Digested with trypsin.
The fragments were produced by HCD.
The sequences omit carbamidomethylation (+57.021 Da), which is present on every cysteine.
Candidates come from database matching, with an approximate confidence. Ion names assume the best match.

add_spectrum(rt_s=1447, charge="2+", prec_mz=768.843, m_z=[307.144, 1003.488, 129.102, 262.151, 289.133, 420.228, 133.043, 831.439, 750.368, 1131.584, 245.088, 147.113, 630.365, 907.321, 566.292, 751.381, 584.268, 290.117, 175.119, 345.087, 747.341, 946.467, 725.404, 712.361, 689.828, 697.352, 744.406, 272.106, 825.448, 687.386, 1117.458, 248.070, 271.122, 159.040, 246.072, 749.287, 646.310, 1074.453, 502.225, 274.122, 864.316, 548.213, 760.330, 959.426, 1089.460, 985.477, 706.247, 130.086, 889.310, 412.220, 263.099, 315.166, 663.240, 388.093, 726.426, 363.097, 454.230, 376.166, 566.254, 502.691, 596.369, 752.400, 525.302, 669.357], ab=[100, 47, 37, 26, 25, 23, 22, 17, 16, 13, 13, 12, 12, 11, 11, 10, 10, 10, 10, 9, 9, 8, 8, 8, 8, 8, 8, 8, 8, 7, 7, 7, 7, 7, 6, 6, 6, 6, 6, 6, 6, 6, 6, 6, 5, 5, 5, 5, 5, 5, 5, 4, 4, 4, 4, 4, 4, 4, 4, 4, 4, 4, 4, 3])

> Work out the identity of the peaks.
147.113 is y1 +K | 307.144 is y2 +C | 420.228 is y3 +I | 630.365 is y5 +PL | 687.386 is y6 +G | 744.406 is y7 +G | 831.439 is y8 +S | 946.467 is y9 +D | 1003.488 is y10 +G | 1131.584 is y11 +K | 566.292 is y11++ | 646.310 is y12++ +C | 689.828 is y13++ +S | 159.040 is b1 +(carb)-D | 246.072 is b2 +S | 706.247 is b6 | 907.321 is b9 +SGG | 502.691 is b10++ +P | 1117.458 is b11 +L | 129.102 is y1-H2O | 130.086 is y1-NH3 | 289.133 is y2-H2O | 290.117 is y2-NH3 | 985.477 is y10-H2O | 388.093 is b3-H2O | 889.310 is b9-H2O | 1089.460 is a11 | 760.330 is precursor-NH3++ | 248.070 is internal-SC | 274.122 is internal-IC | 376.166 is internal-SCK | 133.043 is imm C(cam)

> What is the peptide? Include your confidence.
(carb)-DSCKGDSGGPLICK
Estimated probability: 0.99

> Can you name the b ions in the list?
b1, b2, b6, b9, b10 and b11.